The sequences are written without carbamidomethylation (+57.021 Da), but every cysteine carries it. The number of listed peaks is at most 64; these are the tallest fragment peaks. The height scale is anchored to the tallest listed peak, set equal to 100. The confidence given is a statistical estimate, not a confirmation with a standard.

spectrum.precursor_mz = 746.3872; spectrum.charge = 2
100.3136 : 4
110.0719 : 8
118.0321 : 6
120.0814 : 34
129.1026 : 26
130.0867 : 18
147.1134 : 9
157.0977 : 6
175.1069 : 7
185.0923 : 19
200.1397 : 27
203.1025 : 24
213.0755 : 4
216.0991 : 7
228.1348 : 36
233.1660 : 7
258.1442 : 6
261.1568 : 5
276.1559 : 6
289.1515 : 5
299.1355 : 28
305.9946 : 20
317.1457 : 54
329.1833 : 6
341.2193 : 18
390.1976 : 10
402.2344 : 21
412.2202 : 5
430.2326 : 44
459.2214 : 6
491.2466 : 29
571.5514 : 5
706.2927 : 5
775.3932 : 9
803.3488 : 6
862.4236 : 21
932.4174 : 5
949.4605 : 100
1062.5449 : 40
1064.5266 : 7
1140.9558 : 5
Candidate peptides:
* TTNLISSGNITNEK (secure, 99%)
Mods: none; Elemental formula: C61H106N18O25; Intensity explained: 81%; Bonds covered: 10 of 13; Species: Clostridioides difficile; Measured neutral mass: 1490.760 Da
Peak annotations:
| m/z | ion |
|---|---|
| 129.1026 | y1-H2O |
| 130.0867 | y1-NH3 |
| 147.1134 | y1 |
| 175.1069 | a2 |
| 185.0923 | b2-H2O |
| 200.1397 | internal NL-CO |
| 203.1025 | b2 |
| 216.0991 | internal TN |
| 228.1348 | internal NL |
| 258.1442 | y2-H2O |
| 276.1559 | y2 |
| 289.1515 | a3 |
| 299.1355 | b3-H2O |
| 317.1457 | b3 |
| 329.1833 | internal TNL |
| 341.2193 | internal NLI |
| 390.1976 | y3 |
| 402.2344 | a4 |
| 412.2202 | b4-H2O |
| 430.2326 | b4 |
| 491.2466 | y4 |
| 775.3932 | y7 |
| 862.4236 | y8 |
| 949.4605 | y9 |
| 1062.5449 | y10 |

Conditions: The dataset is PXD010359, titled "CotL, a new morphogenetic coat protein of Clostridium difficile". Source species: Clostridioides difficile 630. Experimental condition: strain: 630; material: spores; extract: total spore proteins, urea 8 M. The enzyme used for digestion was trypsin. The spectra come from Q Exactive HF, and fragmentation was by HCD.